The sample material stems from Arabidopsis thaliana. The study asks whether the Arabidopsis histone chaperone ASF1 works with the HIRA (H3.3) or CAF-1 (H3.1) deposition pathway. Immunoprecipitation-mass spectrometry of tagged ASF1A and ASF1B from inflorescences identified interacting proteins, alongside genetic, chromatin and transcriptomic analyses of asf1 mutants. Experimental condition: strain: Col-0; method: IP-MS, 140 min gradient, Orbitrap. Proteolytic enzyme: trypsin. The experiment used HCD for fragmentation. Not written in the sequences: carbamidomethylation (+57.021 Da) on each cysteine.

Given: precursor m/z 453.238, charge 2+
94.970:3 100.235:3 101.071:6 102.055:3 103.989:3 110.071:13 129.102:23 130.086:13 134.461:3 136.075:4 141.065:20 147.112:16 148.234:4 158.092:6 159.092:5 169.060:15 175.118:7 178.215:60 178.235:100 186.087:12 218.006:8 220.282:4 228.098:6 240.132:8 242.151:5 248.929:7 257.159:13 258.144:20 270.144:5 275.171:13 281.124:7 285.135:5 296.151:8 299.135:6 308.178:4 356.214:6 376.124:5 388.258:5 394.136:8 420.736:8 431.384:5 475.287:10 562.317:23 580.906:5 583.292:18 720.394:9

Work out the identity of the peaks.
y1 (147.112), y2 (275.171), y3 (388.258), y4 (475.287), y5 (562.317), y7 (720.394), b2 (186.087), y1-H2O (129.102), y1-NH3 (130.086), y2-H2O (257.159), y2-NH3 (258.144), b2-NH3 (169.060), a2 (158.092), imm(Q) (101.071)

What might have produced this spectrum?
1) ANGTSSLQK | 0.99

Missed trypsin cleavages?
Count: 0.

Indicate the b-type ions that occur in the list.
b2.

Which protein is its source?
DEK domain-containing chromatin-associated protein 4 (DEK4, F4K4Y5), residues 14 to 22; number of other genes with the same peptide: 4.